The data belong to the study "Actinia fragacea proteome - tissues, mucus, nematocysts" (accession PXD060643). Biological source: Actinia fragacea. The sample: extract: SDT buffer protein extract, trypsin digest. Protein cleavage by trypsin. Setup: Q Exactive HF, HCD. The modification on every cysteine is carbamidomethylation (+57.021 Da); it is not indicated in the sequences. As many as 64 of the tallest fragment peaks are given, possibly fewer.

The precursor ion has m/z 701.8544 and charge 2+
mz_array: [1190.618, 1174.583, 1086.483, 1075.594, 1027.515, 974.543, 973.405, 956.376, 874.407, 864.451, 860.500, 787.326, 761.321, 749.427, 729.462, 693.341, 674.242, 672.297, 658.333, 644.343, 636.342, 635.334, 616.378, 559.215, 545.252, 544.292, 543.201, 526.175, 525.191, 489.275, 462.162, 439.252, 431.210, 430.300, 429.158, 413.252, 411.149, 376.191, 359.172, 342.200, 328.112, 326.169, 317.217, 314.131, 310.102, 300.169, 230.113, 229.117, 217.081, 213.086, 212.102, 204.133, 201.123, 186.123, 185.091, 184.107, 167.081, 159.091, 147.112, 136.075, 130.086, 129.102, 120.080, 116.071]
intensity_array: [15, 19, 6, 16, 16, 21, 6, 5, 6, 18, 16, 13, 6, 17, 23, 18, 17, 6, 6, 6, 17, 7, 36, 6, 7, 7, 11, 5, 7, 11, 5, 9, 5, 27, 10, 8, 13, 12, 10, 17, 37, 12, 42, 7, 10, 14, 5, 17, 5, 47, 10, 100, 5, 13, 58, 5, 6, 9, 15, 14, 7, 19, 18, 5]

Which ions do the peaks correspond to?
y1-H2O+: 129.102
y1-NH3+: 130.086
y1+: 147.112
imm. W: 159.091
a2+: 185.091
y2-H2O+: 186.123
y2+: 204.133
b2+: 213.086
internal DT: 217.081
internal IW: 300.169
b3-H2O+: 310.102
internal PDT: 314.131
y3+: 317.217
b3+: 328.112
internal NMI: 359.172
b4-H2O+: 411.149
internal IWL: 413.252
b4+: 429.158
y4+: 430.300
internal MIW: 431.210
internal DTNM: 462.162
b5-H2O+: 525.191
b5-NH3+: 526.175
b5+: 543.201
internal MIWL: 544.292
internal NMIW: 545.252
internal PDTNM: 559.215
y5+: 616.378
y11-H2O++: 635.334
y11++: 644.343
internal PDTNMI: 672.297
b6+: 674.242
p-NH3++: 693.341
y6+: 729.462
b7+: 787.326
y7+: 860.500
b8-NH3+: 956.376
b8+: 973.405
y8+: 974.543
y9+: 1075.594
b9+: 1086.483
y10+: 1190.618

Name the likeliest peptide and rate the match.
{"DPDTNMIWLIGK": "firm"}

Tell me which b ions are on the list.
b2, b3, b4, b5, b6, b7, b8 and b9.

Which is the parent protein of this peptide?
Coronin (LOC116293970, A0A6P8HXL0, Actinia tenebrosa), residues 271 to 282.

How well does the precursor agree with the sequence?
The deviation from the calculated m/z of 701.8554 is -1.4 ppm.